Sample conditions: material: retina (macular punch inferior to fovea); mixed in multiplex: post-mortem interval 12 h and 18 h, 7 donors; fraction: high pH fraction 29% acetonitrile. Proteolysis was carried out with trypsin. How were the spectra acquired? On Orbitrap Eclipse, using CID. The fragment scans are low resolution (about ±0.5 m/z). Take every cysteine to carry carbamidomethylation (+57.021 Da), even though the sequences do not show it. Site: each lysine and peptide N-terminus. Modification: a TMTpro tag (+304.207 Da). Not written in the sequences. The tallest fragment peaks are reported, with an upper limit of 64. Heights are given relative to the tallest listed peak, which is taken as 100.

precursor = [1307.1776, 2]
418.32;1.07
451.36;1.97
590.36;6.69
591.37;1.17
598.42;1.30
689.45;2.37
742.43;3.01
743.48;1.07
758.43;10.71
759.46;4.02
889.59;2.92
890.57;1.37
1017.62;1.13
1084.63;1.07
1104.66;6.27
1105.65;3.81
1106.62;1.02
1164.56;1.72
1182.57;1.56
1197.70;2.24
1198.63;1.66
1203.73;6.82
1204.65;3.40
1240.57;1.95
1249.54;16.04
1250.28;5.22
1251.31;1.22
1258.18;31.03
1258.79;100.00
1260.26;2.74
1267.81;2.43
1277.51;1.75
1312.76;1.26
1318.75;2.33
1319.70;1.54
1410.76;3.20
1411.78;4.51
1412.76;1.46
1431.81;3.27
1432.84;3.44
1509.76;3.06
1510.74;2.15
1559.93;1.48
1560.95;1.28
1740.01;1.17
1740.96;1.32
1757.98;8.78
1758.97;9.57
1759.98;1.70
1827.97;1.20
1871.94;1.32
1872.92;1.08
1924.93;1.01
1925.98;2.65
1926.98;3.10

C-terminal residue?
K = lysine.

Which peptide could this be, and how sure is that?
#1 LGDVS(+79.97)PTQIDVSQFGSFK [near certain]

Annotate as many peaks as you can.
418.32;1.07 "b1"
451.36;1.97 "y1"
590.36;6.69 "b3"
591.37;1.17 "b3 isotope"
598.42;1.30 "y2"
689.45;2.37 "b4"
742.43;3.01 "y4"
743.48;1.07 "y4 isotope"
758.43;10.71 "b5-98"
759.46;4.02 "b5-98 isotope"
889.59;2.92 "y5"
890.57;1.37 "y5 isotope"
1017.62;1.13 "y6"
1084.63;1.07 "b8-98"
1104.66;6.27 "y7"
1105.65;3.81 "y7 isotope"
1106.62;1.02 "?"
1164.56;1.72 "b8-18"
1182.57;1.56 "b8"
1197.70;2.24 "b9-98"
1198.63;1.66 "b9-98 isotope"
1203.73;6.82 "y8"
1204.65;3.40 "y8 isotope"
1240.57;1.95 "?"
1249.54;16.04 "?"
1250.28;5.22 "?"
1251.31;1.22 "?"
1258.18;31.03 "precursor-98(2+)"
1258.79;100.00 "?"
1260.26;2.74 "?"
1267.81;2.43 "a9"
1277.51;1.75 "?"
1312.76;1.26 "b10-98"
1318.75;2.33 "y9"
1319.70;1.54 "y9 isotope"
1410.76;3.20 "b10"
1411.78;4.51 "b11-98"
1412.76;1.46 "b11-98 isotope"
1431.81;3.27 "y10"
1432.84;3.44 "y10 isotope"
1509.76;3.06 "b11"
1510.74;2.15 "b11 isotope"
1559.93;1.48 "?"
1560.95;1.28 "?"
1740.01;1.17 "y13-18"
1740.96;1.32 "?"
1757.98;8.78 "y13"
1758.97;9.57 "y13 isotope"
1759.98;1.70 "?"
1827.97;1.20 "?"
1871.94;1.32 "b14"
1872.92;1.08 "b14 isotope"
1924.93;1.01 "?"
1925.98;2.65 "y15-98"
1926.98;3.10 "y15-98 isotope"

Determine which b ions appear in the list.
b1, b3, b4, b8, b10, b11 and b14.

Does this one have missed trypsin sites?
No site was missed.

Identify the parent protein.
Microtubule-associated protein 1B (MAP1B, P46821), residues 1497 to 1514.